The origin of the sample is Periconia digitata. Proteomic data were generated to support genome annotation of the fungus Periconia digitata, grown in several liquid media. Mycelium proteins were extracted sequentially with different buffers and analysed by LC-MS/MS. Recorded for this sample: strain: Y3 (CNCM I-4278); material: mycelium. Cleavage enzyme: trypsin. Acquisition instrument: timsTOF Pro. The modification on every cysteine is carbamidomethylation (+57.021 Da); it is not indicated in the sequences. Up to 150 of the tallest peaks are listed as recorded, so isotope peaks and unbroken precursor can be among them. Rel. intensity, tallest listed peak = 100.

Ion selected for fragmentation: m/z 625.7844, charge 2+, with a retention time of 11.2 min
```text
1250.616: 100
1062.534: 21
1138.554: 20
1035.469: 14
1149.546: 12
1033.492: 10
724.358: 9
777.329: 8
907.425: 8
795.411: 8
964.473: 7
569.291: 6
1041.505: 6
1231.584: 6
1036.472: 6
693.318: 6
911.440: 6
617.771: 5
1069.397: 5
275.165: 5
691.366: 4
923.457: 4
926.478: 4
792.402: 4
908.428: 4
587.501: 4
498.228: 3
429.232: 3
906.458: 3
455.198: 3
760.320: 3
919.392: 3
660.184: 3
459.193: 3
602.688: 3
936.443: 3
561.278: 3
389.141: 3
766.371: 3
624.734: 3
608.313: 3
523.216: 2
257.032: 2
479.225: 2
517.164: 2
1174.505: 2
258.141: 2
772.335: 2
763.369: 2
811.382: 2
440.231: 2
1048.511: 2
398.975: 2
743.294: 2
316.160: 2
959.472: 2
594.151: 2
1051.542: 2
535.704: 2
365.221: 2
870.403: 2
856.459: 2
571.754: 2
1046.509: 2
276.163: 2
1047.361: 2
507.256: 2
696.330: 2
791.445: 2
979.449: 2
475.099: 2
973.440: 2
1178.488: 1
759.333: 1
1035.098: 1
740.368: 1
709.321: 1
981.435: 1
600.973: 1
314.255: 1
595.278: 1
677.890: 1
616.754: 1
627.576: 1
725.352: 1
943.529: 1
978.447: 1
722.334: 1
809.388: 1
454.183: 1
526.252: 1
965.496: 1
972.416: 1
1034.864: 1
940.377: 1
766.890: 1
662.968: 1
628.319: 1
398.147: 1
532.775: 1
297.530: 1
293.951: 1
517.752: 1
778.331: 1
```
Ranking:
#1 SQGADVSAMEQK, probability 90%
Modifications: none; Mass error: -5.3 ppm; Backbone bonds with an ion: 5 of 11; Source protein: Protein kinase domain-containing protein (PDIGIT_LOCUS10960, A0A9W4UKV3); Protein positions: 586-597; Species: Periconia digitata; Observed mass: 1249.554 Da; Stretches of unproven order: S1-Q2, S7-K12
What each peak is:
* 693.318 = y6
* 792.402 = y7
* 907.425 = y8
* 978.447 = y9
* 1035.469 = y10
* 258.141 = y2-NH3
* 908.428 = y8 13C
* 1036.472 = y10 13C